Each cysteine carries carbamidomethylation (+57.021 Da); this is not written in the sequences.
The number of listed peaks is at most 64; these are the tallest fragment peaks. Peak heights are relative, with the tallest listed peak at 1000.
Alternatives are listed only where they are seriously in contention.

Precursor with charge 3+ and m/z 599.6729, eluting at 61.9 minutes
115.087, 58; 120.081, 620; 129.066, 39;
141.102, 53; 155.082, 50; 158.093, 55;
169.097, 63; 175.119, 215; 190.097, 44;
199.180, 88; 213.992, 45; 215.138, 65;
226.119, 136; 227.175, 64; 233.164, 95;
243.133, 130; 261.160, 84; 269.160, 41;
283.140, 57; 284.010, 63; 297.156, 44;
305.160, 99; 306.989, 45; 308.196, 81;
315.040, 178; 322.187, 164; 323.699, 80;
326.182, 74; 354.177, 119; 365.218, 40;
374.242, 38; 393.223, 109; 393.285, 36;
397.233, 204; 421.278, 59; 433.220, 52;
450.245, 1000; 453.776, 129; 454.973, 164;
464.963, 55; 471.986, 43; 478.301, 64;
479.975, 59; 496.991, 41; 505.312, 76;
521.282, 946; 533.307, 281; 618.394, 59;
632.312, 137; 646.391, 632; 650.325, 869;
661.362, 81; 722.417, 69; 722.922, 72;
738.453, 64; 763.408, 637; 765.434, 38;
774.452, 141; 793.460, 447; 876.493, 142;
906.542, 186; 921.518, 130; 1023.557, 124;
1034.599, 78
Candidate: GAPAGPPLLFLLEAGAFR, 0.99
Calculated mass: 1795.9985 Da
Bonds covered: 14 of 17
Protein: Neurotrophin-4 (NTF4, P34130)
Location: 51-68
Order not fixed by the main ion series: G1-A2, P6-L8
Explained peaks:
y1: 175.119
y2: 322.187
y3: 393.223
y4: 450.245
y5: 521.282
y6: 650.325
y7: 763.408
y8: 876.493
y9: 1023.557
y13++: 722.417
b2: 129.066
b3: 226.119
b4: 297.156
b5: 354.177
b8: 661.362
b9: 774.452
b10: 921.518
b11: 1034.599
y1-NH3: 158.093
y2-NH3: 305.160
y6-H2O: 632.312
b6-H2O: 433.220
a4: 269.160
a5: 326.182
internal AP-CO: 141.102
internal GP: 155.082
internal AP: 169.097
internal LL-CO: 199.180
internal LE-CO: 215.138
internal LL: 227.175
internal LF-CO: 233.164
internal LE: 243.133
internal LF: 261.160
internal PPL: 308.196
internal GPPL: 365.218
internal LLF: 374.242
internal PPLL: 421.278
internal PAGPPL: 533.307
immonium F: 120.081
y13++ 13C: 722.922

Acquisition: Taxonomy: Homo sapiens. Proteins were proteolysed with trypsin. The fragments were produced by HCD.